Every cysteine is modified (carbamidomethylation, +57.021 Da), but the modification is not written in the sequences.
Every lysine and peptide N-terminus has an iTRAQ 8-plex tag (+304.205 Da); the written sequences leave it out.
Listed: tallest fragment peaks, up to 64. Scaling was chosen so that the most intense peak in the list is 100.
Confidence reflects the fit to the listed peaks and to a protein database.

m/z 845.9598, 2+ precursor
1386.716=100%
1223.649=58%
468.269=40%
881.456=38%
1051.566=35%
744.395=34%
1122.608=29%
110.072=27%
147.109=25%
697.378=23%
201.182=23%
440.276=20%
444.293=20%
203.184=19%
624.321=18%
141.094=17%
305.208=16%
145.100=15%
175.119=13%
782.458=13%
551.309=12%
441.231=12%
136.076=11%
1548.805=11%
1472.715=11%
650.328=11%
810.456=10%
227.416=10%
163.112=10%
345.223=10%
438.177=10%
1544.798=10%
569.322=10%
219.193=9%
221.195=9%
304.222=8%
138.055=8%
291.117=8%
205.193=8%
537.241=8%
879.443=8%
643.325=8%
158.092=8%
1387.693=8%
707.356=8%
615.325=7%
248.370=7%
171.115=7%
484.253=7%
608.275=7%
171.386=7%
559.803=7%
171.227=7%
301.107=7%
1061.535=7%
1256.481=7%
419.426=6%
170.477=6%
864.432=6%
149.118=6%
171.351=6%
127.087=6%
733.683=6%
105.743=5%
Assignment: YTAGIHGNEVLGR (confidence 99%)
PTMs: only the fixed ones | Chemical formula: C67[13C]7H119N22[15N]O22 | Calculated mass: 1689.9105 Da | Mass error: -3.2 ppm | Intensity explained: 48% | Bond coverage: 10 of 12 | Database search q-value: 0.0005 | Order taken from the database: G7-N8, L11-G12
Assigned peaks:
1386.716=100% <?>
1223.649=58% <y12>
468.269=40% <b1>
881.456=38% <y8>
1051.566=35% <y10>
744.395=34% <y7>
1122.608=29% <y11>
110.072=27% <imm(H)>
147.109=25% <?>
697.378=23% <b4>
201.182=23% <?>
440.276=20% <a1>
444.293=20% <y4>
203.184=19% <?>
624.321=18% <b9++>
141.094=17% <?>
305.208=16% <?>
145.100=15% <?>
175.119=13% <y1>
782.458=13% <?>
551.309=12% <b2-H2O>
441.231=12% <y8++>
136.076=11% <imm(Y)>
1548.805=11% <?>
1472.715=11% <?>
650.328=11% <?>
810.456=10% <b5>
227.416=10% <?>
163.112=10% <?>
345.223=10% <y3>
438.177=10% <?>
1544.798=10% <?>
569.322=10% <b2>
219.193=9% <?>
221.195=9% <?>
304.222=8% <?>
138.055=8% <?>
291.117=8% <?>
205.193=8% <?>
537.241=8% <?>
879.443=8% <?>
643.325=8% <?>
158.092=8% <y1-NH3>
1387.693=8% <?>
707.356=8% <?>
615.325=7% <b9-H2O++>
248.370=7% <?>
171.115=7% <?>
484.253=7% <?>
608.275=7% <?>
171.386=7% <?>
559.803=7% <b8++>
171.227=7% <?>
301.107=7% <?>
1061.535=7% <?>
1256.481=7% <?>
419.426=6% <?>
170.477=6% <?>
864.432=6% <y8-NH3>
149.118=6% <?>
171.351=6% <?>
127.087=6% <?>
733.683=6% <?>
105.743=5% <?>

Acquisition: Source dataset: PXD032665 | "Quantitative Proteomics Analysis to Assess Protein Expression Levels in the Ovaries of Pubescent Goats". The sample material stems from Capra hircus. Experimental condition: strain: Anhui white goat; material: ovary; itraq mix: prepubertal and pubertal ovaries. Enzyme used for proteolysis: trypsin. The instrument was Q Exactive HF.